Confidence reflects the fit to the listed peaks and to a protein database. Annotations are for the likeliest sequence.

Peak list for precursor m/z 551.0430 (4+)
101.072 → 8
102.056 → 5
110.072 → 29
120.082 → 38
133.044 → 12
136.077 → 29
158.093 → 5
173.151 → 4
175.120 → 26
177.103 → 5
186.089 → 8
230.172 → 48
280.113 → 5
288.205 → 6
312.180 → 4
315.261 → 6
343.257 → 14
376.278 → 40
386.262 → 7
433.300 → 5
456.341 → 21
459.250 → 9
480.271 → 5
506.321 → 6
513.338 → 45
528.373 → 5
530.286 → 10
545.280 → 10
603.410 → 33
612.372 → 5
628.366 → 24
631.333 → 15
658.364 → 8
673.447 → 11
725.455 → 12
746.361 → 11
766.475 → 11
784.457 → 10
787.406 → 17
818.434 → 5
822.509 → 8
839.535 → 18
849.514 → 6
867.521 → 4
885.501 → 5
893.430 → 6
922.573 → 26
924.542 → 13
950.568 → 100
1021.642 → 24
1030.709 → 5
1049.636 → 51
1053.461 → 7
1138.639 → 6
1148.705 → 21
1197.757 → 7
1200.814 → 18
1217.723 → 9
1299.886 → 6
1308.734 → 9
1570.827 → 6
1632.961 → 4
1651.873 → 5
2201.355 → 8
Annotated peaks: 175.120 = y1 +R | 312.180 = y2 +H | 459.250 = y3 +F | 530.286 = y4 +A | 631.333 = y5 +T | 746.361 = y6 +D | 893.430 = y7 +F | 1053.461 = y8 +C[+57.0215] | 612.372 = b3 +[+229.1629]-RPE | 725.455 = b4 +L | 822.509 = b5 +P | 950.568 = b6 +Q | 1049.636 = b7 +V | 1148.705 = b8 +V | 1308.734 = b9 +C[+57.0215] | 1570.827 = b11 +FD | 158.093 = y1-NH3 | 922.573 = a6 | 1021.642 = a7 | 101.072 = Imm-Q | 102.056 = Imm-E | 110.072 = Imm-H | 120.082 = Imm-F | 133.044 = Imm-C(cam) | 230.172 = tag ion
Rank 1: [+229.1629]-RPELPQVVC[+57.0215]FDTAFHR, firm
Formula: C96[13C]4H154N27[15N]O26S
Theoretical neutral mass: 2200.1414 Da
Bond coverage: 13 of 15
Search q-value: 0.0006
Protein: Acetate kinase (ackA, Q0K0Q9)
Species: Cupriavidus necator
Precursor neutral mass: 2200.143 Da

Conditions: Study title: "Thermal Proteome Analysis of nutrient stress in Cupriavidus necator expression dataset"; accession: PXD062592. The sample derives from Cupriavidus necator H16. Proteolysis was carried out with trypsin. Mass spectrometer used: Q Exactive. Where isotope peaks gave a fragment's charge, it was converted to its singly charged m/z.